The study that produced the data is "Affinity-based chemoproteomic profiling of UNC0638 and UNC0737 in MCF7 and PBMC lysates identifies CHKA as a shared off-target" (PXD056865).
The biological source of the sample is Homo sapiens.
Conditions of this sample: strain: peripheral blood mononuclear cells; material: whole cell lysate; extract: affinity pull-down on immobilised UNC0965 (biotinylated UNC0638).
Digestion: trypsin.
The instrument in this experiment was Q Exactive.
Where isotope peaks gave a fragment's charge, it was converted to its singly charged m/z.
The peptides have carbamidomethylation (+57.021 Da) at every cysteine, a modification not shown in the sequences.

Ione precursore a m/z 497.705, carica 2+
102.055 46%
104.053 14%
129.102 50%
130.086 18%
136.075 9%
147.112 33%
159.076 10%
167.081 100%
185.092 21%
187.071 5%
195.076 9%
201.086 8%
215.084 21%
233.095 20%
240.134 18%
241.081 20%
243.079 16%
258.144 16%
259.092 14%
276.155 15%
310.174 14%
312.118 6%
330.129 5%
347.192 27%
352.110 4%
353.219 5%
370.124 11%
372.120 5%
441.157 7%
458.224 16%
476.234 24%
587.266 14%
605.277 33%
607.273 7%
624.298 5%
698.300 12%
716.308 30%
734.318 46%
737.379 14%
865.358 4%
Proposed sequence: EMEEEAEK (confidence 0.99)
Modified residues: none
Calculated monoisotopic mass: 993.3961 Da
Intensity explained: 64%
Measured neutral mass: 993.395 Da
Residues whose order the peaks leave open: none
Peak assignments: 129.102 y1-H2O, 734.318 y6, 102.055 a1, 147.112 y1, 605.277 y5, 716.308 y6-H2O, 347.192 y3, 476.234 y4, 233.095 a2, 241.081 int(EE-H2O), 130.086 y1-NH3, 243.079 b2-H2O, 258.144 y2-H2O, 458.224 y4-H2O, 276.155 y2, 259.092 int(EE), 587.266 y5-H2O, 104.053 M immonium, 201.086 int(EA), 312.118 int(EEA-H2O), 330.129 int(EEA), 372.120 b3-H2O, 865.358 y7